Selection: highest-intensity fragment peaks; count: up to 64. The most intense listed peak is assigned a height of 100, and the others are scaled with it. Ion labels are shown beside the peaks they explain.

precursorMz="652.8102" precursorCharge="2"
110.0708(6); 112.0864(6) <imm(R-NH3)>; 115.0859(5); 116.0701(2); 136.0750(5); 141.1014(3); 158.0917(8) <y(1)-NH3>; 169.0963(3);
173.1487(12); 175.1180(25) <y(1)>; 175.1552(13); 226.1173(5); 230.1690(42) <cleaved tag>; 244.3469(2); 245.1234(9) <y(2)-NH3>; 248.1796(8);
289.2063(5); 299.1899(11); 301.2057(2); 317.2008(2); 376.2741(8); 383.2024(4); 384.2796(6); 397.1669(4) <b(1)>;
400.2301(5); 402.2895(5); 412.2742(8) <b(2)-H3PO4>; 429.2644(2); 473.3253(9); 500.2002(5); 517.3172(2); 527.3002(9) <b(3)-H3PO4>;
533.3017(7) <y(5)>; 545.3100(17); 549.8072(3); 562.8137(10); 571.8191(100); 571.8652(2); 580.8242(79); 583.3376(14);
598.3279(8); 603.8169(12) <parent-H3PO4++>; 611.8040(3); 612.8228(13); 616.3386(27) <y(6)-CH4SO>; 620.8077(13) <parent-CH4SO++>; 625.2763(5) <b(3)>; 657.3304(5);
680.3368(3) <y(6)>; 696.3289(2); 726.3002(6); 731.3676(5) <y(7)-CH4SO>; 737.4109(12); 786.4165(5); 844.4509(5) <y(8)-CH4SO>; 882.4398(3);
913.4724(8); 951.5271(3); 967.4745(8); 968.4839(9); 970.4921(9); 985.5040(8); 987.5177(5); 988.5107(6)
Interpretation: (tmt)-S(ph)IDM(ox)GTLSR (high, 90%)
Elemental formula: C47[13C]4H91N13[15N]O21PS; Calculated monoisotopic mass: 1303.6046 Da; Precursor error: +0.9 ppm; Explained intensity: 29%; Bonds covered: 4 of 8; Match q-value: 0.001; From protein: EF-hand domain-containing protein (CHLRE_01g051050v5, A8HNF2); Position in protein: 560-568; Protein's organism: Chlamydomonas reinhardtii; Residues the ladder does not order: I2-D3, G5-S8

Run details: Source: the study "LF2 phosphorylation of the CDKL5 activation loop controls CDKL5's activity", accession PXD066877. organism=Chlamydomonas reinhardtii. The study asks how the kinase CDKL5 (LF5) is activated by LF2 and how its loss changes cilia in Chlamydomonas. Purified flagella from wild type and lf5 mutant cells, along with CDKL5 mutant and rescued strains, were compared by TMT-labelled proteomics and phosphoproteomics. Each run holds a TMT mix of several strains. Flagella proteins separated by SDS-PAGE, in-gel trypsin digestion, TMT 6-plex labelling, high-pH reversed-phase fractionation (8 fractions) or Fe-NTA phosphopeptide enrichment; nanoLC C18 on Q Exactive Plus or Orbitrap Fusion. Recorded for this sample: method: TMT 6-plex, Q Exactive Plus. Protein digestion was performed with trypsin. Method used for fragmentation: HCD.